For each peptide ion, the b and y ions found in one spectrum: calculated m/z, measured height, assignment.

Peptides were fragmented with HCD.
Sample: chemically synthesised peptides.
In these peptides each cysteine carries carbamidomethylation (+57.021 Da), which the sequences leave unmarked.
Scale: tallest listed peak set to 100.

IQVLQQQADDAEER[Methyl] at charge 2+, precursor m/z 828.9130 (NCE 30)
{189.135, 9} y1
{242.150, 100} b2
{318.177, 11} y2
{341.218, 75} b3
{447.220, 4} y3
{454.302, 11} b4
{518.257, 17} y4
{582.361, 5} b5
{602.265, 5} y10 2+
{633.284, 16} y5
{658.807, 2} y11 2+
{708.342, 2} y12 2+
{710.420, 3} b6
{748.311, 21} y6
{819.348, 39} y7
{838.478, 2} b7
{947.406, 39} y8
{1075.465, 52} y9
{1203.524, 51} y10
{1316.608, 51} y11
{1415.676, 30} y12

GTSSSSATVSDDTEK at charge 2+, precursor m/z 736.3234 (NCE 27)
{147.113, 4} y1
{159.076, 14} b2
{246.108, 4} b3
{276.155, 4} y2
{333.140, 7} b4
{377.203, 8} y3
{420.173, 9} b5
{492.230, 9} y4
{507.205, 6} b6
{570.257, 3} y11 2+
{578.242, 7} b7
{607.257, 16} y5
{613.773, 3} y12 2+
{657.289, 11} y13 2+
{679.289, 6} b8
{694.289, 92} y6
{707.813, 2} y14 2+
{778.358, 4} b9
{793.357, 51} y7
{865.390, 1} b10
{894.405, 100} y8
{965.442, 62} y9
{980.417, 1} b11
{1052.474, 70} y10
{1139.506, 49} y11
{1226.538, 23} y12
{1313.570, 16} y13

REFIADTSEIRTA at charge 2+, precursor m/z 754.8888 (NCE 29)
{460.288, 75} y4
{659.841, 38} b11 2+
{732.367, 100} b6
{777.410, 88} y7
{1049.490, 62} b9

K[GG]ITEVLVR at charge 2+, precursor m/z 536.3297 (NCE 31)
{175.119, 6} y1
{274.187, 3} y2
{356.229, 8} b2
{387.271, 6} y3
{457.277, 4} b3
{486.340, 8} y4
{586.320, 1} b4
{615.382, 12} y5
{685.388, 2} b5
{716.430, 100} y6
{798.472, 1} b6
{829.514, 18} y7

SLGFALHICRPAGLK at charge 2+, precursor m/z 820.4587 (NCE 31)
{147.113, 16} y1
{201.123, 20} b2
{258.145, 33} b3
{260.197, 4} y2
{317.218, 8} y3
{405.213, 20} b4
{476.250, 22} b5
{485.308, 22} y5
{526.295, 39} y9 2+
{578.308, 6} b10 2+
{582.837, 24} y10 2+
{589.334, 6} b6
{618.356, 31} y11 2+
{626.835, 5} b11 2+
{641.409, 15} y6
{662.353, 5} b12 2+
{690.864, 12} b13 2+
{691.890, 17} y12 2+
{720.401, 52} y13 2+
{726.393, 36} b7
{747.406, 25} b14 2+
{776.943, 5} y14 2+
{801.440, 66} y7
{839.477, 19} b8
{914.524, 67} y8
{999.508, 5} b9
{1051.583, 100} y9
{1155.609, 12} b10
{1164.667, 35} y10
{1235.704, 32} y11
{1252.662, 7} b11
{1439.794, 13} y13

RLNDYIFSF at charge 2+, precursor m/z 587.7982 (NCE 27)
{166.086, 58} y1
{253.118, 100} y2
{331.666, 4} b5 2+
{388.208, 6} b6 2+
{400.187, 13} y3
{461.743, 4} b7 2+
{499.262, 17} b4
{505.259, 6} b8 2+
{662.326, 36} b5
{775.410, 99} b6
{922.478, 69} b7
{1009.510, 21} b8

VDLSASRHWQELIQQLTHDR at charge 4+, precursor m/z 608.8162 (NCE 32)
{175.119, 28} y1
{214.106, 6} y3 2+
{215.103, 50} b2
{264.630, 11} y4 2+
{290.146, 10} y2
{321.172, 7} y5 2+
{328.187, 9} b3
{385.201, 3} y6 2+
{427.205, 43} y3
{433.728, 3} b8 2+
{437.214, 5} b11 3+
{449.230, 8} y7 2+
{505.773, 15} y8 2+
{522.939, 2} y12 3+
{526.767, 2} b9 2+
{528.253, 100} y4
{555.290, 21} b14 3+
{562.315, 7} y9 2+
{590.797, 17} b10 2+
{626.836, 11} y10 2+
{641.337, 61} y5
{649.670, 6} y15 3+
{655.318, 50} b11 2+
{669.353, 8} b17 3+
{673.349, 24} y16 3+
{690.865, 6} y11 2+
{702.359, 70} y17 3+
{711.860, 65} b12 2+
{729.389, 8} b7
{740.054, 51} y18 3+
{753.382, 2} b19 3+
{768.402, 38} b13 2+
{769.395, 60} y6
{778.396, 63} y19 3+
{783.905, 6} y12 2+
{832.431, 26} b14 2+
{866.448, 15} b8
{896.460, 15} b15 2+
{897.454, 55} y7
{1009.519, 7} y16 2+
{1010.538, 22} y8
{1052.527, 6} b9
{1053.035, 7} y17 2+
{1123.622, 6} y9
{1252.664, 5} y10

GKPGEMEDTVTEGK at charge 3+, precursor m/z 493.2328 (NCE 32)
{147.113, 7} y1
{186.124, 58} b2
{204.134, 55} y2
{217.616, 2} y4 2+
{267.150, 3} y5 2+
{333.177, 18} y3
{434.225, 100} y4
{469.241, 10} b5
{473.203, 1} b9 2+
{533.293, 37} y5
{600.281, 8} b6
{634.341, 24} y6
{637.782, 12} b12 2+
{646.787, 10} y12 2+
{729.324, 4} b7
{749.368, 27} y7
{844.351, 9} b8
{878.410, 8} y8
{945.398, 9} b9
{1009.451, 3} y9
{1138.493, 1} y10
{1195.515, 4} y11

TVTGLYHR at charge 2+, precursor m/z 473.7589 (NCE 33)
{175.119, 23} y1
{201.123, 25} b2
{294.666, 1} y4 2+
{312.178, 5} y2
{323.177, 4} y5 2+
{373.701, 12} y6 2+
{423.235, 2} y7 2+
{475.241, 16} y3
{588.325, 6} y4
{645.347, 29} y5
{746.394, 100} y6
{845.463, 3} y7

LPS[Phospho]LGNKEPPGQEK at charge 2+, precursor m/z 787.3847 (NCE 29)
{147.113, 7} y1
{211.144, 6} b2
{276.155, 9} y2
{378.142, 7} b3
{461.235, 4} y4
{542.275, 6} y10 2+
{558.288, 11} y5
{598.817, 16} y11 2+
{655.341, 100} y6
{662.291, 5} b6
{682.316, 51} y12 2+
{714.332, 8} b13 2+
{730.843, 14} y13 2+
{784.384, 15} y7
{790.386, 8} b7
{912.479, 5} y8
{919.428, 16} b8
{1026.521, 5} y9
{1083.543, 14} y10
{1196.627, 18} y11

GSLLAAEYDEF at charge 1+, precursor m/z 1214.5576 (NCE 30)
{258.145, 98} b3
{371.229, 88} b4
{410.156, 15} y3
{442.266, 100} b5
{513.303, 62} b6
{573.219, 23} y4
{642.346, 65} b7
{805.409, 17} b8

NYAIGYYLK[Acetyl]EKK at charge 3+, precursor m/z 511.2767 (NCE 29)
{147.113, 8} y1
{275.208, 12} y2
{278.114, 16} b2
{344.224, 4} y5 2+
{349.151, 11} b3
{404.250, 5} y3
{425.755, 10} y6 2+
{507.287, 13} y7 2+
{535.798, 100} y8 2+
{574.356, 18} y4
{592.340, 83} y9 2+
{627.858, 80} y10 2+
{687.440, 18} y5
{709.390, 14} y11 2+
{850.503, 28} y6
{1013.567, 5} y7
{1070.588, 43} y8
{1183.672, 2} y9

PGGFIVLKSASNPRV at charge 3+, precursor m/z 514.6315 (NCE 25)
{118.086, 59} y1
{155.081, 62} b2
{186.124, 28} y3 2+
{212.103, 38} b3
{359.171, 38} b4
{371.240, 17} y3
{429.743, 38} y8 2+
{472.255, 41} b5
{485.283, 14} y4
{486.285, 38} y9 2+
{529.306, 7} b11 2+
{535.819, 34} y10 2+
{571.324, 45} b6
{572.315, 62} y5
{592.362, 79} y11 2+
{643.352, 38} y6
{665.896, 17} y12 2+
{684.408, 28} b7
{694.406, 62} y13 2+
{722.917, 34} y14 2+
{730.384, 100} y7
{858.479, 21} y8
{971.563, 14} y9